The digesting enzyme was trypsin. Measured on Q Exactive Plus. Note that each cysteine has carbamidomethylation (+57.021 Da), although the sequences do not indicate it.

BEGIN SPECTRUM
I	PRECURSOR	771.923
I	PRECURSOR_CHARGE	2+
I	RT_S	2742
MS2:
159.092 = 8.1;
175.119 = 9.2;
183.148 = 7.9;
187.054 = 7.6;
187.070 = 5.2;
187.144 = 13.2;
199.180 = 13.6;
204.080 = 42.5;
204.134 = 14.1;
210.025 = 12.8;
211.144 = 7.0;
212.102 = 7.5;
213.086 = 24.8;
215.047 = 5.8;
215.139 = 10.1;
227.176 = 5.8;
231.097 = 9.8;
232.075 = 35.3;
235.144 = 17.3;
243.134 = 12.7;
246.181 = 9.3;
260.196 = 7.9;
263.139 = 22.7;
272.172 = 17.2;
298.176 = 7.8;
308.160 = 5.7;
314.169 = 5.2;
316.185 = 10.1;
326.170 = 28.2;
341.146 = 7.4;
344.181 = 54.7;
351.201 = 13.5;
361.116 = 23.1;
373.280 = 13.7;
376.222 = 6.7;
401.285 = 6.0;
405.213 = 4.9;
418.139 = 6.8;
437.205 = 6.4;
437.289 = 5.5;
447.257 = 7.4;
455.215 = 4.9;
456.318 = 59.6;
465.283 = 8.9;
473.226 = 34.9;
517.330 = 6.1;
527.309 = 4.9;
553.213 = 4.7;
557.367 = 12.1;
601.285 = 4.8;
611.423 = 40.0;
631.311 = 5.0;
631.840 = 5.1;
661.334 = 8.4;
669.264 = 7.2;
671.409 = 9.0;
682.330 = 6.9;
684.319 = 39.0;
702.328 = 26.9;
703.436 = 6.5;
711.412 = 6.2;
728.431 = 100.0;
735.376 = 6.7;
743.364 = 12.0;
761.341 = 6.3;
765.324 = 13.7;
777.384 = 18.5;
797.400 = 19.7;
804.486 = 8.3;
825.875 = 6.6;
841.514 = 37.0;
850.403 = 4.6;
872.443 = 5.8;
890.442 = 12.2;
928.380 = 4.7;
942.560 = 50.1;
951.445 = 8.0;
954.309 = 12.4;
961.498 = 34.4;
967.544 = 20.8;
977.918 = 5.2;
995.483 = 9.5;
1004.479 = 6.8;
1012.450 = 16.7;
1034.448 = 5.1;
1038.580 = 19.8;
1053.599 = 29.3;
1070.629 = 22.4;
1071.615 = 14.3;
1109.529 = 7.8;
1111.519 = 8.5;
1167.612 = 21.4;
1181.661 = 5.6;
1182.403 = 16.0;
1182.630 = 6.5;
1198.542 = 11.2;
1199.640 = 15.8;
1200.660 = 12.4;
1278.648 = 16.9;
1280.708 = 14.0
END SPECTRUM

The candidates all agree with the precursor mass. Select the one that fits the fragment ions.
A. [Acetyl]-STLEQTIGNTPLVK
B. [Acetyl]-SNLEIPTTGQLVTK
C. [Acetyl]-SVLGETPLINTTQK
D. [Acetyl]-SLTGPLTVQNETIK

[Acetyl]-STLEQTIGNTPLVK, option A. Matching the b and y ions to the spectrum gives 14 for A, 1 for B, 2 for C and 4 for D.

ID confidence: confident
Ion assignments: 183.148 -> internal PL-CO; 187.144 -> internal TL-CO; 211.144 -> internal PL; 213.086 -> b2-H2O; 215.139 -> internal TL; 231.097 -> b2; 243.134 -> internal LE; 246.181 -> y2; 316.185 -> a3; 326.170 -> b3-H2O; 344.181 -> b3; 455.215 -> b4-H2O; 456.318 -> y4; 473.226 -> b4; 527.309 -> y10-NH3++; 557.367 -> y5; 601.285 -> b5; 671.409 -> y6; 684.319 -> b6-H2O; 702.328 -> b6; 711.412 -> y7-NH3; 728.431 -> y7; 797.400 -> b7-H2O; 841.514 -> y8; 872.443 -> b8; 942.560 -> y9; 1053.599 -> y10-NH3; 1070.629 -> y10; 1181.661 -> y11-H2O; 1182.630 -> y11-NH3